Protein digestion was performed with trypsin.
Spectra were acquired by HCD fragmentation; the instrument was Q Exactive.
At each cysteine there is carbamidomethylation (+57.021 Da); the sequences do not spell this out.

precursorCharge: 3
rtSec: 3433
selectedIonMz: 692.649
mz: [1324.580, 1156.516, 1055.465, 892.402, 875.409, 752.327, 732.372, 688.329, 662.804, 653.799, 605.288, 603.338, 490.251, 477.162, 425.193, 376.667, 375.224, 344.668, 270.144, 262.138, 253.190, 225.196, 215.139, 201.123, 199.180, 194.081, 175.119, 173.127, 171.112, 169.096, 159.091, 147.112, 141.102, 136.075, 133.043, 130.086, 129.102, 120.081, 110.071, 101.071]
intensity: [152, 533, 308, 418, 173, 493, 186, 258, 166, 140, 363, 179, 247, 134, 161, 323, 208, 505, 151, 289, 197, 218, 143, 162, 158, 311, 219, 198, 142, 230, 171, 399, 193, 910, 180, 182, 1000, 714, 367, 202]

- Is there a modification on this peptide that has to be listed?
  Yes, the peptide is modified: oxidation on M6.

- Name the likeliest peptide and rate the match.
  FKDDVM[Oxidation]PATYCEIDLDK [0.99]

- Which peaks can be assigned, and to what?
  147.112 y1, 262.138 y2, 375.224 y3, 490.251 y4, 603.338 y5, 732.372 y6, 892.402 y7, 1055.465 y8, 1156.516 y9, 662.804 y11++, 605.288 b5, 752.327 b6, 376.667 b6++, 425.193 b7++, 129.102 y1-H2O, 130.086 y1-NH3, 653.799 y11-H2O++, 688.329 b6-CH4SO, 141.102 int(PA-CO), 169.096 int(PA), 270.144 int(PAT), 477.162 int(DDVM[Oxidation]), 120.081 immonium F, 133.043 immonium C(cam), 136.075 immonium Y

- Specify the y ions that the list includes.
  y1, y2, y3, y4, y5, y6, y7, y8, y9 and y11.

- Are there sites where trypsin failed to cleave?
  Yes, 1: after K2.